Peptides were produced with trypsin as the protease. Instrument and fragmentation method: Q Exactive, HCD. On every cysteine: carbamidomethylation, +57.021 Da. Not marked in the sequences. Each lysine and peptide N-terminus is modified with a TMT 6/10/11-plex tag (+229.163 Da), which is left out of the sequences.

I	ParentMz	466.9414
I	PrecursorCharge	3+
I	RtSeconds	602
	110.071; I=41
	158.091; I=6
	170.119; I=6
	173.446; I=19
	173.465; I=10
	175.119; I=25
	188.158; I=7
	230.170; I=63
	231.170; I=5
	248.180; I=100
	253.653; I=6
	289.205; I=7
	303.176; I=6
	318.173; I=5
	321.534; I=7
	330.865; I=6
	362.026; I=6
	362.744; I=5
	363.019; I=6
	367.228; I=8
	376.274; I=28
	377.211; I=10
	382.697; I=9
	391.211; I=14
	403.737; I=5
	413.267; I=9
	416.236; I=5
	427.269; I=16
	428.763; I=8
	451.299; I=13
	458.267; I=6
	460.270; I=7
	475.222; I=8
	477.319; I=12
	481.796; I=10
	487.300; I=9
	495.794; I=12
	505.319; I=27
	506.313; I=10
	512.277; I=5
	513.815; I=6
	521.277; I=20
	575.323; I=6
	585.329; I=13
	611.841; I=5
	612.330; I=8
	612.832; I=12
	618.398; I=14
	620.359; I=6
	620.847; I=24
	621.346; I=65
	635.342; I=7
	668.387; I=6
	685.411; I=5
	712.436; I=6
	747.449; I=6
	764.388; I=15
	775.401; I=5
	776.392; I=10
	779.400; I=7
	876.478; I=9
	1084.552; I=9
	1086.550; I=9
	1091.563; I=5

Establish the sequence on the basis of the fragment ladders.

Since the precursor at m/z 466.9414 has charge 3+, its neutral mass is 1397.802 Da.

y-ion series, C-terminus onward, starting at 19.018 (water plus a proton):
y1 376.274: +357.256 = K(+229.16)
y2 505.319: +129.045 = E
y3 618.398: +113.079 = L/I
y4 747.449: +129.051 = E
y5 876.478: +129.029 = E
From the final y ion to the whole peptide (MH+): 522.33 = tentatively H + R, after taking off the terminal +229.16, order unknown

From these steps alone: [522.33 Da]EELEK. Read L as L or I.

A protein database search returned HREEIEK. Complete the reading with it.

(+229.16)-HR accounts for the 522.33 gap (calc. 522.323).
Total: 1397.803 Da calculated, 1397.802 Da from the precursor.

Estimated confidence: confident, 99%
Peak annotations: 110.071 imm. H | 230.170 tag ion | 253.653 b2-NH3^2 | 318.173 b3-NH3^2 | 367.228 b1 | 376.274 y1 | 382.697 b4-NH3^2 | 391.211 b4^2 | 487.300 y2-H2O | 505.319 y2 | 506.313 b2-NH3 | 512.277 b6^2 | 618.398 y3 | 635.342 b3-NH3 | 747.449 y4 | 764.388 b4-NH3 | 876.478 y5